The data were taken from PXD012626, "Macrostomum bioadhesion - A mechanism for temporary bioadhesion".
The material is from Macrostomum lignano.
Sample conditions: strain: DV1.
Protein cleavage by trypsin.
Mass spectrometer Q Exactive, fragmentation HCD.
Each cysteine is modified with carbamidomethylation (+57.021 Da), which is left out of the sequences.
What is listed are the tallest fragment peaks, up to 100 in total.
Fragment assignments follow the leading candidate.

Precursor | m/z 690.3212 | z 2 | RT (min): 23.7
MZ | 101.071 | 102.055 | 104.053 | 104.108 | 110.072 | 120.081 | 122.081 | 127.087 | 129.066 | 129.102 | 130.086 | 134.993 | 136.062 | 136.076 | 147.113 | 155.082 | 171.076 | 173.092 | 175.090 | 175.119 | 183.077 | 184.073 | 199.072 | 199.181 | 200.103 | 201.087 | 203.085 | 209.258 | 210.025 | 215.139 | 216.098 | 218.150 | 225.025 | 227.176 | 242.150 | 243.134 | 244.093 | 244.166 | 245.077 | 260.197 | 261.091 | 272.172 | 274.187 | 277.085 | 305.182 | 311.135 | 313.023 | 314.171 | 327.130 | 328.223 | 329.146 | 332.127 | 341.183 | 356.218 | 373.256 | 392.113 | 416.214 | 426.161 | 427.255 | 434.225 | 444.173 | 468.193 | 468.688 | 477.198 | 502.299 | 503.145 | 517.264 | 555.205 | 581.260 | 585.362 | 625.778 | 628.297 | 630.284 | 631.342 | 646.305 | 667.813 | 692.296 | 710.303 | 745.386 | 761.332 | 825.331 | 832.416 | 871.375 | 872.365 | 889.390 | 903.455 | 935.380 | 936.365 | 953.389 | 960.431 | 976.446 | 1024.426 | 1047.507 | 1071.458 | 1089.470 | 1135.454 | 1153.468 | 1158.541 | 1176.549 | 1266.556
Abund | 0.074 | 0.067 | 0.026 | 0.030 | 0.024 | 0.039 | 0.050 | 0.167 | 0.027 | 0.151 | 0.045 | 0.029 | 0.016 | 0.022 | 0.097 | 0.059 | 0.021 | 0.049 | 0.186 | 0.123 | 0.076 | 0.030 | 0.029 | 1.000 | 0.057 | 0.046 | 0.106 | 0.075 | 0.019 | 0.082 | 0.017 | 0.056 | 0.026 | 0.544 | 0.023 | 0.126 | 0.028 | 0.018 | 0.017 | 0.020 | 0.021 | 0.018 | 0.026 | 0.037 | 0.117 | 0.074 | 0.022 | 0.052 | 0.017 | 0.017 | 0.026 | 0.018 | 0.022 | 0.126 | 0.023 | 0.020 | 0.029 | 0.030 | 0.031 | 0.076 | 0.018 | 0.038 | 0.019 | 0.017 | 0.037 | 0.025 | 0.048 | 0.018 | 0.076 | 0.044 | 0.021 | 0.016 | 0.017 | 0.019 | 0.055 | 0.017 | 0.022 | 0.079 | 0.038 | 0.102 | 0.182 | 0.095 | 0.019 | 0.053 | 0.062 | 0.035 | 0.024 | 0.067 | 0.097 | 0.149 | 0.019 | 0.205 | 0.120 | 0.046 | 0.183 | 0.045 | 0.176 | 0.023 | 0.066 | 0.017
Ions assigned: 147.113 = y1, 218.150 = y2, 305.182 = y3, 434.225 = y4, 581.260 = y5, 710.303 = y6, 825.331 = y7, 953.389 = y8, 477.198 = y8++, 1024.426 = y9, 1153.468 = y10, 1266.556 = y11, 227.176 = b2, 356.218 = b3, 427.255 = b4, 129.102 = y1-H2O, 130.086 = y1-NH3, 416.214 = y4-H2O, 517.264 = y5-CH4SO, 646.305 = y6-CH4SO, 692.296 = y6-H2O, 761.332 = y7-CH4SO, 889.390 = y8-CH4SO, 935.380 = y8-H2O, 936.365 = y8-NH3, 468.193 = y8-H2O++, 468.688 = y8-NH3++, 960.431 = y9-CH4SO, 1089.470 = y10-CH4SO, 1135.454 = y10-H2O, 199.181 = a2, 328.223 = a3, 173.092 = EA-CO internal, 183.077 = EA-H2O internal, 200.103 = AQ internal, 201.087 = EA internal, 215.139 = LE-CO internal, 216.098 = QD-CO internal, 243.134 = LE internal, 244.093 = QD internal, 245.077 = DE internal, 277.085 = EM(ox) internal, 311.135 = EAQ-H2O internal, 314.171 = LEA internal, 329.146 = EAQ internal, 392.113 = DEM(ox) internal, 444.173 = EAQD internal, 101.071 = Imm-Q, 102.055 = Imm-E, 104.053 = Imm-M
Call: LLEAQDEM(ox)ESAK (99%)
Modifications: oxidation on M8